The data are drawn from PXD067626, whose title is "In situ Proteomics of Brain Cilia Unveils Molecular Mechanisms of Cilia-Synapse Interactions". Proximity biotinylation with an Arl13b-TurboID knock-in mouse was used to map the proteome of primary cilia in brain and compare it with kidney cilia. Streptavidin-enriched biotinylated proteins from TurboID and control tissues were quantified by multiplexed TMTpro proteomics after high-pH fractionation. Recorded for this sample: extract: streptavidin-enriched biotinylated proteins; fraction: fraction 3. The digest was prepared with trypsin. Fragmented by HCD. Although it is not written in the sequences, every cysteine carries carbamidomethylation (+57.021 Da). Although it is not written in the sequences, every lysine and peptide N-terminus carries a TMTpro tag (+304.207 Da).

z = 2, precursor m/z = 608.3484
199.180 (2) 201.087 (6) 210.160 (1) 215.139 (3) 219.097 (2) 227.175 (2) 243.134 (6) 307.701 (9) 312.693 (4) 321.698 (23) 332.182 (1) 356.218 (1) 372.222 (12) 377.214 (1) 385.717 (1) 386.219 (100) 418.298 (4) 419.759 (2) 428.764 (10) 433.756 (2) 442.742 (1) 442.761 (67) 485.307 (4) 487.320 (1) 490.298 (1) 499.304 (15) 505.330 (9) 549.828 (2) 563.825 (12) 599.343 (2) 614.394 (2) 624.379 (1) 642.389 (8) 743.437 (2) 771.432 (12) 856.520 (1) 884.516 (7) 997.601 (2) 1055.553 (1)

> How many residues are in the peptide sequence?
8 residues long.

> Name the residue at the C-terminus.
Alanine (A)

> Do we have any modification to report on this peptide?
None to report.

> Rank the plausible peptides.
LSHELLEA (confident)

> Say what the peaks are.
199.18 [int(LL-28)] | 201.09 [y2-18] | 215.14 [int(EL-28)] | 219.10 [y2] | 227.18 [int(LL)] | 243.13 [int(EL)] | 332.18 [y3] | 356.22 [int(ELL)] | 377.21 [b4-18(2+)] | 386.22 [b4(2+)] | 418.30 [b1] | 433.76 [b5-18(2+)] | 442.76 [b5(2+)] | 487.32 [b2-18] | 490.30 [b6-18(2+)] | 499.30 [b6(2+)] | 505.33 [b2] | 563.83 [b7(2+)] | 599.34 [p-18(2+)] | 614.39 [a3] | 624.38 [b3-18] | 642.39 [b3] | 743.44 [a4] | 771.43 [b4] | 856.52 [a5] | 884.52 [b5] | 997.60 [b6]